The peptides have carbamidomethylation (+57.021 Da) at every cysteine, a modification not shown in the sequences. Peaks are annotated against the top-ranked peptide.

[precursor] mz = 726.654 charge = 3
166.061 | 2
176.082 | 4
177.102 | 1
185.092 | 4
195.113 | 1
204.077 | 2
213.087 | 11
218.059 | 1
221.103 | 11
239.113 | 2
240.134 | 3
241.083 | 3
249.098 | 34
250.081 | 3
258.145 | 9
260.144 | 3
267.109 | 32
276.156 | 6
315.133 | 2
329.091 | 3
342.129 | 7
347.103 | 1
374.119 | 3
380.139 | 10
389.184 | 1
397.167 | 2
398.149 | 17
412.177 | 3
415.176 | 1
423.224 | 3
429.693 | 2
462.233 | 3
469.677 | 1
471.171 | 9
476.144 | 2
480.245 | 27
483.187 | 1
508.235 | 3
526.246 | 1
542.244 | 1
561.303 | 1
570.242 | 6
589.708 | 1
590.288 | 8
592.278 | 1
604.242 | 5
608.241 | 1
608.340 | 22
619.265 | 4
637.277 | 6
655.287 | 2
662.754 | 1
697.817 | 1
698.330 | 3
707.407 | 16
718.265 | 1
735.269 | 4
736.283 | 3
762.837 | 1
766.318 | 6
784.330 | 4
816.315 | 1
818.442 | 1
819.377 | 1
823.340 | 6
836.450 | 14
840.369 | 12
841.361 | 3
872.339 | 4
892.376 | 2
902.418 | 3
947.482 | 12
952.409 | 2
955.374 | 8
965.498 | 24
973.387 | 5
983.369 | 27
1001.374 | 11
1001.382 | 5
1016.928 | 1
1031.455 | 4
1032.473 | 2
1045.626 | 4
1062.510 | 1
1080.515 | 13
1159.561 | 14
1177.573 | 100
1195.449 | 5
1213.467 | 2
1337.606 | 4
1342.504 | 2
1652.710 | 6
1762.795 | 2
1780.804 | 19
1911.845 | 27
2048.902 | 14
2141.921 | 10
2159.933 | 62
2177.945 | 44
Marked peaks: {"y2 +EK": 276.156, "y3 +F": 423.224, "y4 +G": 480.245, "y5 +K": 608.340, "y6 +V": 707.407, "y7 +E": 836.450, "y8 +E": 965.498, "y9 +D": 1080.515, "y10 +P": 1177.573, "y11 +C": 1337.606, "y12^2 +G": 697.817, "y14 +EE": 1652.710, "y15 +K": 1780.804, "y16 +M": 1911.845, "y17 +H": 2048.902, "b2 +EH": 267.109, "b3 +M": 398.149, "b4 +K": 526.246, "b5 +E": 655.287, "b6 +E": 784.330, "b8 +GC": 1001.382, "b10 +PD": 1213.467, "b11 +E": 1342.504, "b12^2 +E": 736.283, "y2-H2O": 258.145, "y4-H2O": 462.233, "y7-H2O": 818.442, "y8-H2O": 947.482, "y9-H2O": 1062.510, "y10-H2O": 1159.561, "y15-H2O": 1762.795, "b2-H2O": 249.098, "b3-H2O": 380.139, "b4-H2O": 508.235, "b5-H2O": 637.277, "b6-H2O": 766.318, "b7-H2O": 823.340, "b7-H2O^2": 412.177, "b8-H2O": 983.369, "b10-H2O": 1195.449, "b11-H2O^2": 662.754, "a2": 239.113, "a8": 973.387, "prec": 2177.945, "int PD-CO": 185.092, "int PD": 213.087, "int GC": 218.059, "int MK": 260.144, "int EGC-H2O": 329.091, "int PDE": 342.129, "int EGC": 347.103, "int DEE": 374.119, "int MKE": 389.184, "int PDEE": 471.171, "int EEGC": 476.144, "int PDEEV": 570.242}
Possible peptides:
1. EHMKEEGCPDEEVKGFEK, confident
Modified residues: only the fixed ones | Elemental formula: C91H140N24O34S2 | Theoretical neutral mass: 2176.9405 Da | Matched intensity: 75% | From protein: TCTP domain-containing protein (NEMVEDRAFT_v1g132059, A7SUA9) | Protein's organism: Nematostella vectensis | Observed mass: 2176.940 Da | Order not fixed by the main ion series: E17-K18

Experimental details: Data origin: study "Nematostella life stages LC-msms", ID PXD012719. The sample was prepared from Nematostella vectensis. Proteins were proteolysed with trypsin. Acquisition was done on Q Exactive. The software merged each recognised isotope cluster into one peak at charge 1.